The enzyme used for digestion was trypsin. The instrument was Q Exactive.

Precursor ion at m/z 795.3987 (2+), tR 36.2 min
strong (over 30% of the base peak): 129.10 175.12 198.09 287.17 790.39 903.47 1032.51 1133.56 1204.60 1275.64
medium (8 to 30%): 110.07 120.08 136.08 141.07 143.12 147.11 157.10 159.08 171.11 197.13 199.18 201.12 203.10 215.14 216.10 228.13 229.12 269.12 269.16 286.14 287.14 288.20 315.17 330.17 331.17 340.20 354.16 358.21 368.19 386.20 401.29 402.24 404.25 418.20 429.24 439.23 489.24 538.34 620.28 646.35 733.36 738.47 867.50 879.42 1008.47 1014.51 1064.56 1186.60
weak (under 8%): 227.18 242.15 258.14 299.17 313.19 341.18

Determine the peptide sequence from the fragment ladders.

Taking the precursor at m/z 795.3987 with its charge of 2+, we get a neutral mass of 1588.783 Da.

For the y series, read from the C-terminus and start from water plus a proton (19.018):
y1 175.12: +156.10 = R
y? 418.20: +243.08 = a gap (could be D + Q, or E + N, in either order)
y? 489.24: +71.04 = A
y? 620.28: +131.04 = M
y? 733.36: +113.08 = L/I
y? 790.39: +57.03 = G
y? 903.47: +113.08 = L/I
y? 1032.51: +129.04 = E
y? 1133.56: +101.05 = T
y? 1204.60: +71.04 = A
y? 1275.64: +71.04 = A
The whole peptide (MH+) lies 314.15 above the last y ion, matching a gap (could be Q + W, in either order)

The b series goes from the N-terminus, and its starting value is a proton (1.007):
b2 159.08: +158.07 = a gap (could be A + S, or G + T, in either order)
b3 216.10: +57.02 = G
b4 315.17: +99.07 = V
b5 386.20: +71.03 = A

The steps fix [158.07 Da]GVAATELGLMA[243.08 Da]R, where a mass stands for residues that they leave open. Leu and Ile weigh the same, so both are written L.

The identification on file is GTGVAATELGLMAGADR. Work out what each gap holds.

Gap 158.07 -> GT (158.069)
Gap 243.08 -> GAD (243.086)
The peptide's calculated mass is 1588.788 Da.

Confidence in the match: 0.99
Explained peaks:
- int(GV-28), 129.10
- b(2)-18, 141.07
- int(VA-28), 143.12
- int(GV), 157.10
- b(2), 159.08
- int(VA), 171.11
- y(1), 175.12
- b(3)-18, 198.09
- b(3), 216.10
- int(GVA), 228.13
- int(VAA), 242.15
- int(TGV), 258.14
- a(4), 287.17
- int(GVAA), 299.17
- b(4), 315.17
- a(5), 358.21
- b(5)-18, 368.19
- b(5), 386.20
- y(4), 418.20
- b(6)-18, 439.23
- y(5), 489.24
- y(6), 620.28
- y(7), 733.36
- y(8), 790.39
- y(9), 903.47
- y(10)-18, 1014.51
- y(10), 1032.51
- y(11), 1133.56
- y(12), 1204.60
- y(13), 1275.64